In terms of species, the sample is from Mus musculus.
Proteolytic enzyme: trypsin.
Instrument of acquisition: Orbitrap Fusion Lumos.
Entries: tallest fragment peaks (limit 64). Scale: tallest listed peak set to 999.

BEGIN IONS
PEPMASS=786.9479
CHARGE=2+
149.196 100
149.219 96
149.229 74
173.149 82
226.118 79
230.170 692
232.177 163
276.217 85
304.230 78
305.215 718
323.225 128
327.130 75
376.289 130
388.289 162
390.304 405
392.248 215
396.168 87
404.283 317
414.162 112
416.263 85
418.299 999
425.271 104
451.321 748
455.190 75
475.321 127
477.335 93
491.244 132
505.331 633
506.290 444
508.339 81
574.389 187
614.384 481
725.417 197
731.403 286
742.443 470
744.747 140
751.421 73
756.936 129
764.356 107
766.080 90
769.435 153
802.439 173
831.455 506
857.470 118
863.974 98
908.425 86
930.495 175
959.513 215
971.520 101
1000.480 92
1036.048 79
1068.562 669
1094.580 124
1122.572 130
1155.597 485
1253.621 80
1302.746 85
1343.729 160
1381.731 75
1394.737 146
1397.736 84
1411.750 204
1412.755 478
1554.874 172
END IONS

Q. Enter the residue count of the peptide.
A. Number of residues: 8.

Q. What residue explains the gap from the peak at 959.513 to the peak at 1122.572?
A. The gap comes to 163.059. The residue that fits is tyrosine (Y), residue mass 163.063.

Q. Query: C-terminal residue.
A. Lysine (K).

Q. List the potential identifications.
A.
1) [+304.2071]-LSPNDQYK[+304.2071] (99%)

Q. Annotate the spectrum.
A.
y1: 451.321
y2: 614.384
y3: 742.443
y4: 857.470
y5: 971.520
y6: 1068.562
y7: 1155.597
b1: 418.299
b2: 505.331
b5: 831.455
b6: 959.513
b7: 1122.572
y3-NH3: 725.417
a1: 390.304
a2: 477.335
a3: 574.389
a7: 1094.580
int PND: 327.130
int SPND: 414.162
int PNDQ: 455.190
intact tag: 305.215

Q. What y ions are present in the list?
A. y1, y2, y3, y4, y5, y6 and y7.

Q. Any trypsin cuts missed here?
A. Zero missed sites.

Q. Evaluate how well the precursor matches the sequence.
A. The theoretical value, m/z 786.9475, yields a relative error of +0.5 ppm.